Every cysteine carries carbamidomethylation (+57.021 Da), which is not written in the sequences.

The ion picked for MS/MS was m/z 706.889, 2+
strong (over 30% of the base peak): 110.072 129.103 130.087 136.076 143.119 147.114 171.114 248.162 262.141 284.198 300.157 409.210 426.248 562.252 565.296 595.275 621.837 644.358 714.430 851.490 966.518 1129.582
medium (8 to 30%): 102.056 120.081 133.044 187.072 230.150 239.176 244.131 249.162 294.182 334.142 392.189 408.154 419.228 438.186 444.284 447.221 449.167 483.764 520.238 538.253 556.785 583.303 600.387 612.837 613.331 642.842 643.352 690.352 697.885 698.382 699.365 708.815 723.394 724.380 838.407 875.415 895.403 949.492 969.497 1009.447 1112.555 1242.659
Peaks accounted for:
110.07	H immonium
129.10	y1-H2O+
130.09	y1-NH3+
136.08	Y immonium
143.12	a2+
147.11	y1+
171.11	b2+
230.15	y2-H2O+
248.16	y2+
284.20	b3+
426.25	y7++
444.28	y4+
483.76	y8++
556.79	y9-NH3++
565.30	y9++
600.39	y5+
612.84	y10-H2O++
621.84	y10++
697.89	precursor-H2O++
698.38	precursor-NH3++
714.43	y6+
851.49	y7+
949.49	y8-NH3+
966.52	y8+
969.50	b8+
1112.56	y9-NH3+
1129.58	y9+
1242.66	y10+
Top candidate: GLLYDHNRPVTK 0.99
Mods: none
Intensity explained: 58%
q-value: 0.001
From protein: Dolichyl-diphosphooligosaccharide--protein glycosyltransferase subunit 1 (OST1, A0A1D8PK87)
Protein positions: 216-227
Taxon: Candida albicans
Residues the ladder does not order: G1-L2, P9-V10

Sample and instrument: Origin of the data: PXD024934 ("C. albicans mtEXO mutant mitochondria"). Sample from Candida albicans. Sample conditions: material: isolated mitochondria; extract: FASP trypsin digest. Protease: trypsin. For these measurements the instrument was LTQ Orbitrap Elite and fragmentation was done by HCD.